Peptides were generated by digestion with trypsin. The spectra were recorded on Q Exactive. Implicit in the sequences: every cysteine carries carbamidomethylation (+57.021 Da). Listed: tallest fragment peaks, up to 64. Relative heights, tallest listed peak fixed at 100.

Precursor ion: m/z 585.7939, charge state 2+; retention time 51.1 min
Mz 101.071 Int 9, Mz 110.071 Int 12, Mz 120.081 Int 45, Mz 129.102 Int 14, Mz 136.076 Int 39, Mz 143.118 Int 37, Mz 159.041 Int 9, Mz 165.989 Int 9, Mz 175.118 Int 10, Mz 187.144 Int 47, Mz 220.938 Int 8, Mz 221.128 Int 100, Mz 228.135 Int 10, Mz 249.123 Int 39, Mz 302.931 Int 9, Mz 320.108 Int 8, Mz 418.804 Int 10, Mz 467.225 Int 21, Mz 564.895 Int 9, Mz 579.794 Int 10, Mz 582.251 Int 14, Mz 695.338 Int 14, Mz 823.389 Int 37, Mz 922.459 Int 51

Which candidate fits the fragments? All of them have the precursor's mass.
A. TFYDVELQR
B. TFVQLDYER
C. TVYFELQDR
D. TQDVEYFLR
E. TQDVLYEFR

Answer: B, TFVQLDYER.

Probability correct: 99%
Labelled peaks:
| m/z | ion |
|---|---|
| 221.128 | a2 |
| 922.459 | y7 |
| 120.081 | Imm-F |
| 249.123 | b2 |
| 136.076 | Imm-Y |
| 823.389 | y6 |
| 467.225 | y3 |
| 695.338 | y5 |
| 582.251 | y4 |
| 175.118 | y1 |
| 228.135 | int(VQ) |
| 101.071 | Imm-Q |